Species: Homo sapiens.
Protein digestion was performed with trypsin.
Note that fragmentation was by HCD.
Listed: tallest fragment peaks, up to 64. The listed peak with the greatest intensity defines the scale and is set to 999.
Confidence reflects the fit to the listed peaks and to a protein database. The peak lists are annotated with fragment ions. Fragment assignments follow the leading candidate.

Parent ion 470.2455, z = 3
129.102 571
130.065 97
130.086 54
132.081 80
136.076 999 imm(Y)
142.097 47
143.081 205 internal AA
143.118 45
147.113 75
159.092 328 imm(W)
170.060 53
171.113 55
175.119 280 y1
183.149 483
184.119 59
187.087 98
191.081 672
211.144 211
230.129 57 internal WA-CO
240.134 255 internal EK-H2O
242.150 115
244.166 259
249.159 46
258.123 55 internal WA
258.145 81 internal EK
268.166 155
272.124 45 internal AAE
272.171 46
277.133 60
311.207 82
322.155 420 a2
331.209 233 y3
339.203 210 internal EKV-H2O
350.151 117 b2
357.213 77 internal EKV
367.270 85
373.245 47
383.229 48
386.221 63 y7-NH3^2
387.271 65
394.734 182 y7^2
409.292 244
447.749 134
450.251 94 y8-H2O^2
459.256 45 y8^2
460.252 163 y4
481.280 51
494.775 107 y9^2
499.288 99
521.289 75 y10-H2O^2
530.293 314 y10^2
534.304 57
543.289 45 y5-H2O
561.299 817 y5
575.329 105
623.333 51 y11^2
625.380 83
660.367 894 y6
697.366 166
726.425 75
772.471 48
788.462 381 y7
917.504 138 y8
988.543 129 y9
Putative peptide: YWAAEKVTEGVR [99%]
Modifications: none
Molecular formula: C64H97N17O19
Matched intensity: 59%
Bonds covered: 10 of 11
Protein's organism: Homo sapiens